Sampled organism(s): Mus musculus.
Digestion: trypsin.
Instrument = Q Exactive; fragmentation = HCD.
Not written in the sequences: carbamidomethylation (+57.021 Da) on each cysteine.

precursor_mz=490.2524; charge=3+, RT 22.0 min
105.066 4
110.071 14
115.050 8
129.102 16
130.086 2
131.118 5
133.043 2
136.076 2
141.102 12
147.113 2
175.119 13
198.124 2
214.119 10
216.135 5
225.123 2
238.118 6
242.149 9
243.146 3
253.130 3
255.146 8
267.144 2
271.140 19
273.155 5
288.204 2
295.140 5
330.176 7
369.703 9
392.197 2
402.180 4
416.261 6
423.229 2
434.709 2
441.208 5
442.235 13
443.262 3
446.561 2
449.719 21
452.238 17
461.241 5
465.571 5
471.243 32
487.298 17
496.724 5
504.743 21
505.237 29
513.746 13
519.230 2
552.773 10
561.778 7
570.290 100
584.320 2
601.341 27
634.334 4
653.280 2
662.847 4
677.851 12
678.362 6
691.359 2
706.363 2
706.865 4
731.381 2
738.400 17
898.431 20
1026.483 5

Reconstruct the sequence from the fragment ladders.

At charge 3+, a precursor m/z of 490.2524 gives a neutral mass of 1467.735 Da.

From a start of water plus a proton (19.018), the y ions read from the C-terminal end:
y1 175.119: +156.101 = R
y2 288.204: +113.085 = L/I
y3 416.261: +128.057 = Q
y4 487.298: +71.037 = A
y5 601.341: +114.043 = N
y6 738.400: +137.059 = H
y7 898.431: +160.031 = C(+57.02)
y8 1026.483: +128.052 = Q
End of the y ladder to MH+: 442.26 = an unread stretch

Starting from a proton (1.007), the b series reads from the N-terminus:
b? 330.176: +329.169 = an unread stretch
b? 443.262: +113.086 = L/I

The steps fix [329.169 Da]LQCHNAQLR, where a mass stands for residues that they leave open. L = Leu or Ile.

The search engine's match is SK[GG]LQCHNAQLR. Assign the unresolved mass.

Gap 329.169 -> SK[GG] (329.170)
Total: 1467.736 Da calculated, 1467.735 Da from the precursor.

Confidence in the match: 99%
Marked peaks: 110.07 -> Imm-H | 133.04 -> Imm-C(cam) | 175.12 -> y1+ | 242.15 -> int LQ | 288.20 -> y2+ | 330.18 -> b2+ | 369.70 -> y6++ | 402.18 -> int LQC | 416.26 -> y3+ | 434.71 -> b6++ | 441.21 -> y7-NH3++ | 443.26 -> b3+ | 449.72 -> y7++ | 461.24 -> y10+++ | 487.30 -> y4+ | 505.24 -> y8-NH3++ | 513.75 -> y8++ | 561.78 -> y9-NH3++ | 570.29 -> y9++ | 584.32 -> y5-NH3+ | 601.34 -> y5+ | 691.36 -> y10++ | 738.40 -> y6+ | 898.43 -> y7+ | 1026.48 -> y8+